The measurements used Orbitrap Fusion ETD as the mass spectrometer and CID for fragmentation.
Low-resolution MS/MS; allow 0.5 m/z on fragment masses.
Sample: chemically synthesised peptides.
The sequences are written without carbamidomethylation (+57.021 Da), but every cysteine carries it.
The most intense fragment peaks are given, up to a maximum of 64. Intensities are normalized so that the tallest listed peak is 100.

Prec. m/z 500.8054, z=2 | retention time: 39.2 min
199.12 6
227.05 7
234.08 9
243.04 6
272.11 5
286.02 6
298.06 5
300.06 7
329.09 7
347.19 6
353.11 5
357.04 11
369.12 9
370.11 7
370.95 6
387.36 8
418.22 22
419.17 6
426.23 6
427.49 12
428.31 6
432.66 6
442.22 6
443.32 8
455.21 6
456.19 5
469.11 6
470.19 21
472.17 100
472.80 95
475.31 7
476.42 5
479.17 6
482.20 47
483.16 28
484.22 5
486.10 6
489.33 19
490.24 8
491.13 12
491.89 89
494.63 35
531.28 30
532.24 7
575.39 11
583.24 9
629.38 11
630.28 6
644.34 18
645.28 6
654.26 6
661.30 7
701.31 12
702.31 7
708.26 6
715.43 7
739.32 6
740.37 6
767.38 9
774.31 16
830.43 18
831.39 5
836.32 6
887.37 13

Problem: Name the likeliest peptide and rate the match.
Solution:
1. GDALLLAISK - 99%

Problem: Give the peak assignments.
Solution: 234.08 y2, 347.19 y3, 418.22 y4, 531.28 y5, 644.34 y6, 472.17 y9^2, 357.04 b4, 470.19 b5, 583.24 b6, 654.26 b7, 767.38 b8, 836.32 b9-H2O, 442.22 a5, 491.89 p-H2O^2, 419.17 y4 13C, 532.24 y5 13C, 645.28 y6 13C